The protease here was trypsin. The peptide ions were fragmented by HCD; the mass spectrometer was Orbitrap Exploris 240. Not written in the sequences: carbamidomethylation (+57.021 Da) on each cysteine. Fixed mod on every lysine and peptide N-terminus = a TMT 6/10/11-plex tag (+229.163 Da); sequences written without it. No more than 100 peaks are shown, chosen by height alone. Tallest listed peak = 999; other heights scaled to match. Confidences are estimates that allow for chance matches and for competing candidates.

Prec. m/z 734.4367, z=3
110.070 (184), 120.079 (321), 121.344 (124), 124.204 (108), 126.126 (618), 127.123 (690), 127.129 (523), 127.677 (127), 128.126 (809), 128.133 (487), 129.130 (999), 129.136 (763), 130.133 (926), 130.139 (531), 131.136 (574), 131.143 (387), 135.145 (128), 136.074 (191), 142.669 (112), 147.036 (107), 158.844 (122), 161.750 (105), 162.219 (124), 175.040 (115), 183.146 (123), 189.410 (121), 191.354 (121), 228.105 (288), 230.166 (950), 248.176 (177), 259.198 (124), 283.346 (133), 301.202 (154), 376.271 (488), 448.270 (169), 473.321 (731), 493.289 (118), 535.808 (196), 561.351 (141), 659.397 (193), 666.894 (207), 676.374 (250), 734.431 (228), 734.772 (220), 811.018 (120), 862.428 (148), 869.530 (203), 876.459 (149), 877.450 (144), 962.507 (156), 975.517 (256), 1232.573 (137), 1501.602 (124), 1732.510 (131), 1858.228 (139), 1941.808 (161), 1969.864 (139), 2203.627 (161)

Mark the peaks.
mz,ion
120.08,imm F
126.13,tag reporter
127.12,tag reporter
127.13,tag reporter
128.13,tag reporter
128.13,tag reporter
129.13,tag reporter
129.14,tag reporter
130.13,tag reporter
130.14,tag reporter
131.14,tag reporter
131.14,tag reporter
230.17,cleaved tag
301.20,b1
376.27,y1
448.27,b2
473.32,y2
561.35,b3
659.40,y3
666.89,b8 2+
676.37,b4
734.43,parent 3+
734.77,parent 3+ isotope
869.53,y5
876.46,b6
975.52,b7

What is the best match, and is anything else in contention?
- AFLDAEVKPLWPK [0.99]